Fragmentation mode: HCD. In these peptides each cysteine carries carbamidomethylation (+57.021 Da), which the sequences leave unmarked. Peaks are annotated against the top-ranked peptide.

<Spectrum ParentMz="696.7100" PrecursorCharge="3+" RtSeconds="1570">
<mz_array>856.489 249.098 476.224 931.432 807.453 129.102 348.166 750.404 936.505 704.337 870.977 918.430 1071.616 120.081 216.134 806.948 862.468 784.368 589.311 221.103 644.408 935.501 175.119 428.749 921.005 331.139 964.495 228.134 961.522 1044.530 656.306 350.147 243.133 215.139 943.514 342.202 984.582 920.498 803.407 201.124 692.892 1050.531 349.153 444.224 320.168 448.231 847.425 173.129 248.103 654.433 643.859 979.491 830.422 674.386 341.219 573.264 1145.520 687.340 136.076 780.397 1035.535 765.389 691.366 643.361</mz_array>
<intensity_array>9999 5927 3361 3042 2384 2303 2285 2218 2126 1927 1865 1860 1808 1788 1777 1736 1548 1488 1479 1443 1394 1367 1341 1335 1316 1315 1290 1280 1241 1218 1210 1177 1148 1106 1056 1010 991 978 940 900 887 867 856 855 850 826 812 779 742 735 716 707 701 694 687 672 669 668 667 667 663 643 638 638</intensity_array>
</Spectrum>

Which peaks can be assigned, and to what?
y1 +R = 175.119; y6 = 644.408; y8 +PD = 856.489; y8++ = 428.749; y9 +K = 984.582; y10 +S = 1071.616; y12++ +DV = 643.361; y13++ +V = 692.892; y14++ +D = 750.404; y15++ +I = 806.948; y16++ +Q = 870.977; b2 +[-17.0265]-QH = 249.098; b3 +V = 348.166; b4 +Q = 476.224; b5 +I = 589.311; b6 +D = 704.337; b7 +V = 803.407; b8 +D = 918.430; y16-NH3++ = 862.468; b3-NH3 = 331.139; a2 = 221.103; a3 = 320.168; a4 = 448.231; int(LT) = 215.139; int(SK) = 216.134; int(VQ) = 228.134; int(VQI) = 341.219; y12++ M+1 = 643.859; y15++ M+1 = 807.453

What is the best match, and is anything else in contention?
1. [-17.0265]-QHVQIDVDVSKPDLTAALR	firm

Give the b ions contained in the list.
b2, b3, b4, b5, b6, b7 and b8.